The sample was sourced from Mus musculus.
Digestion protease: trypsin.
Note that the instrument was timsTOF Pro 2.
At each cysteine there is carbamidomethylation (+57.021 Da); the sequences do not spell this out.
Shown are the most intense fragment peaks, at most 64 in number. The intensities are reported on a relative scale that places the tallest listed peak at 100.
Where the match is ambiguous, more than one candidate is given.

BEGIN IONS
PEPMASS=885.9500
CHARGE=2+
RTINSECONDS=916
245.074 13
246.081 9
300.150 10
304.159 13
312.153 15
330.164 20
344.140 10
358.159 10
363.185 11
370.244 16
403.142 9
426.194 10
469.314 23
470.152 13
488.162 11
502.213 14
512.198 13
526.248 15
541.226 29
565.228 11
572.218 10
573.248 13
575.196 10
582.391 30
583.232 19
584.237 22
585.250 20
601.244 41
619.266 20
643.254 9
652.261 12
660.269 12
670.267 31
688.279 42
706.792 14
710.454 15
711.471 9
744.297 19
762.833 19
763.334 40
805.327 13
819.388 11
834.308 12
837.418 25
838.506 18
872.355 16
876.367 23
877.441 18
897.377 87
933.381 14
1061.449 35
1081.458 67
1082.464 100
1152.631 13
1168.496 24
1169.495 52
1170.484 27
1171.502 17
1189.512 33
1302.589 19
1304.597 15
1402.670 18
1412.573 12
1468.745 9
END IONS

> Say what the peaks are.
304.16 y2, 370.24 b3, 469.31 b4, 582.39 b5, 619.27 y5, 710.45 b6, 805.33 y7, 838.51 b7, 877.44 p-NH3²⁺, 933.38 y8, 1061.45 y9, 1152.63 b10, 1171.50 y10-H2O, 1189.51 y10, 1302.59 y11

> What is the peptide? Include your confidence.
KIQVLQQQADDAEER (prob. 0.99)
Probable second peptide in the scan: EDLNGASPSPGGCYDTK [z=2] - 245.07 b2, 358.16 b3, 363.19 y3, 526.25 y4, 897.38 y8, 1081.46 y10, 1082.46 b12, 1168.50 y11